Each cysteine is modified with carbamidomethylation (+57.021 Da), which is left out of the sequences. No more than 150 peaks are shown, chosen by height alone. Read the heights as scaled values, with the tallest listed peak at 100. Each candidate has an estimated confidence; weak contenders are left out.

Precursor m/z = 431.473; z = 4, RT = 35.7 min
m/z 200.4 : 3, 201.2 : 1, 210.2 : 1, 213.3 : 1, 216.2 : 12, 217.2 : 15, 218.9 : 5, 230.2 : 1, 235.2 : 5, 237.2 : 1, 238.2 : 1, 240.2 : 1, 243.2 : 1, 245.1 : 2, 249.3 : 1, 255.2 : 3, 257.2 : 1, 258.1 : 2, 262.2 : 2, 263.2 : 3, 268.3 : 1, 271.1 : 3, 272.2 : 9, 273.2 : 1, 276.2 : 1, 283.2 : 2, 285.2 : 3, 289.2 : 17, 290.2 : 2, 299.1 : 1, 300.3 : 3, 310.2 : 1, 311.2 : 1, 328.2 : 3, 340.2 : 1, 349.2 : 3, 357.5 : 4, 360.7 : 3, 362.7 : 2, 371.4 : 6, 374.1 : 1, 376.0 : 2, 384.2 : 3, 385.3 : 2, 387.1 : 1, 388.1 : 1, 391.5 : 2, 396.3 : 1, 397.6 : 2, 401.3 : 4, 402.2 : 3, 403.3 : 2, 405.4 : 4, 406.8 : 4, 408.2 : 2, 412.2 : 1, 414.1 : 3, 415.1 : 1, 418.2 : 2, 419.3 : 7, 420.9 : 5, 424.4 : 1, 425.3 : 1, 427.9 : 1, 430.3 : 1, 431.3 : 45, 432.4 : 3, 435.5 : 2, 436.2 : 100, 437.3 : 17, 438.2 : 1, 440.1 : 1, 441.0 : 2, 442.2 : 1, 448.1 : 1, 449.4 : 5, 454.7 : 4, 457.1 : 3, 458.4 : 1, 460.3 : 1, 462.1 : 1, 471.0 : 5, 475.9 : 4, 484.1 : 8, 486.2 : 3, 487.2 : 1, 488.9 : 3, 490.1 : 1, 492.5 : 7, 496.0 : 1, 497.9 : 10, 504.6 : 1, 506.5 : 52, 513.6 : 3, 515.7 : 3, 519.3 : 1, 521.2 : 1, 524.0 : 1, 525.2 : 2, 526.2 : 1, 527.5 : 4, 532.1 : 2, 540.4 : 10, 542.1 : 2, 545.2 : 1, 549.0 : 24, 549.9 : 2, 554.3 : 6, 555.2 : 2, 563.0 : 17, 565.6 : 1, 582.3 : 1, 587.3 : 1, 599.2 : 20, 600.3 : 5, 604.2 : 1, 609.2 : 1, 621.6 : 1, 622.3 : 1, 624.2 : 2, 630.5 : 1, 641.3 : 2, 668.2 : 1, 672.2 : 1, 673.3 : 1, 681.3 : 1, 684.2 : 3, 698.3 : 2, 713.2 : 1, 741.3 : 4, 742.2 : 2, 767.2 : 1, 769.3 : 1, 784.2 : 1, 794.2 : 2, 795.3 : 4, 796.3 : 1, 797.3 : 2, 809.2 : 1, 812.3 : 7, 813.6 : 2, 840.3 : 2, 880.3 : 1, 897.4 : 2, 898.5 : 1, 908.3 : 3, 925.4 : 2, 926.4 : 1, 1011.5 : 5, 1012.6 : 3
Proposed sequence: AKQEFHVGNLYFNR, probability 0.99
Monoisotopic mass: 1721.8638 Da
Intensity explained: 40%
From protein: 1-pyrroline-5-carboxylate dehydrogenase 2 (putC, P94391)
Residues: 459-472
Precursor neutral mass: 1721.863 Da
Stretches of unproven order: A1-Q3, F5-H6, V7-G8, N13-R14
Ion assignments: 272.2 -> y2-NH3, 289.2 -> y2, 328.2 -> b3, 436.2 -> y3, 437.3 -> y3 isotope, 457.1 -> b4, 506.5 -> b9++, 563.0 -> b10++, 599.2 -> y4, 600.3 -> y4 isotope, 741.3 -> b6, 742.2 -> b6 isotope, 897.4 -> b8, 898.5 -> b8 isotope, 1011.5 -> b9, 1012.6 -> b9 isotope

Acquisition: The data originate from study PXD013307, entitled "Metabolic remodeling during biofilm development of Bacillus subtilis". The sample material stems from Bacillus subtilis subsp. subtilis NCIB 3610 = ATCC 6051 = DSM 10. The sample: strain: NCIB 3610; material: pellicle biofilm cells; time: 28 h. The proteins underwent trypsin digestion. Spectra were acquired by HCD fragmentation. Fragments were measured at unit resolution, so match them within 0.5 m/z.